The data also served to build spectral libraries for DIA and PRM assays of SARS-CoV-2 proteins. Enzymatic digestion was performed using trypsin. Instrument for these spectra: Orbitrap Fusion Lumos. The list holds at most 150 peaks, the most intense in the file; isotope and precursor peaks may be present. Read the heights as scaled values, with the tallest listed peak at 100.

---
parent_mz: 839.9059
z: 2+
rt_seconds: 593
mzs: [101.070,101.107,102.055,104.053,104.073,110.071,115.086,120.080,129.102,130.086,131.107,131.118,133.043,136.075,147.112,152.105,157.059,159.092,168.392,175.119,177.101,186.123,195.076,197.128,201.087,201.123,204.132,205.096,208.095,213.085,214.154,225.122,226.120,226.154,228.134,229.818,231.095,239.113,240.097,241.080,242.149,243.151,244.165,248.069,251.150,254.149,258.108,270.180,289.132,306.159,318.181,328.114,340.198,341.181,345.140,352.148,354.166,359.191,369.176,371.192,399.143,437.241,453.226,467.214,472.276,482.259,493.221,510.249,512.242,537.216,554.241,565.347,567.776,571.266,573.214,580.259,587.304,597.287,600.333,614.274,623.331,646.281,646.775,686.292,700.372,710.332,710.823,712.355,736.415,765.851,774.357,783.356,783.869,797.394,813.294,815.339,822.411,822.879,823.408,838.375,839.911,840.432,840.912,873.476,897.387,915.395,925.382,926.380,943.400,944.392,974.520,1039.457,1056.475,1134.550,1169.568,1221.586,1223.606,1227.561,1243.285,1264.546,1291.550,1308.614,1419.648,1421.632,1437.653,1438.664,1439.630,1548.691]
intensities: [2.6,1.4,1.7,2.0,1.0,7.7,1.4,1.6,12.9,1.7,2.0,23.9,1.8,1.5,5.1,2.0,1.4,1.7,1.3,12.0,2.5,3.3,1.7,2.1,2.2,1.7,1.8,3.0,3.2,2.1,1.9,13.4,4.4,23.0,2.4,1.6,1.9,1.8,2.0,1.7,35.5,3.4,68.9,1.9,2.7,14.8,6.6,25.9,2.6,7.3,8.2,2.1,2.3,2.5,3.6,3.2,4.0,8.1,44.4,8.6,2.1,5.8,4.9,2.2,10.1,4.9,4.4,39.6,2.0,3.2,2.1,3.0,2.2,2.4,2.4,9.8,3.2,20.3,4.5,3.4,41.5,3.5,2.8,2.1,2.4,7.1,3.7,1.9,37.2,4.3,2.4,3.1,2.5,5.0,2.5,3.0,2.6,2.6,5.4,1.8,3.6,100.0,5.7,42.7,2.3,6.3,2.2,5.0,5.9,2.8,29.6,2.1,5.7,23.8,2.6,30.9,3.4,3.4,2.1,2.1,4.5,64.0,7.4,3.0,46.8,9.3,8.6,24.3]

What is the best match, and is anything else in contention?
LQESSC(+57.02)THLLGFMR
Posterior probability: 99%

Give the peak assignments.
y11 1308.614, y12 1437.653, y7 873.476, y5 623.331, y4 510.249, y6 736.415, b2 242.149, y10 1221.586, y8 974.520, y13-NH3 1548.691, y9 1134.550, b2-NH3 225.122, y1 175.119, y12+i 1438.664, b3 371.192, internal-LGF 318.181, imm(H) 110.071, y12-H2O 1419.648, y2 306.159, y12-H2O^2 710.332, internal-QE 258.108, a8 915.395, b8 943.400, y7^2 437.241, b9 1056.475, y3 453.226, y4-NH3 493.221, b3-NH3 354.166, y12-NH3^2 710.823, internal-QES 345.140, b2+i 243.151, y13^2 783.356, internal-GF 205.096, internal-HL 251.150, imm(Q) 101.070, y2-NH3 289.132, b10 1169.568, internal-GF-CO 177.101, y13-H2O^2 774.357, y9^2 567.776, b8-H2O 925.382, internal-C(+57.02)TH 399.143, b9-NH3 1039.457, internal-QE-H2O 240.097, imm(M) 104.053, internal-SC(+57.02) 248.069, a2 214.154, imm(C(cam)) 133.043, internal-TH 239.113, imm(E) 102.055, imm(F) 120.080

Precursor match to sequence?
The calculated m/z comes out at 839.9056, for an error of +0.3 ppm.

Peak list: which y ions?
y1, y2, y3, y4, y5, y6, y7, y8, y9, y10, y11, y12 and y13.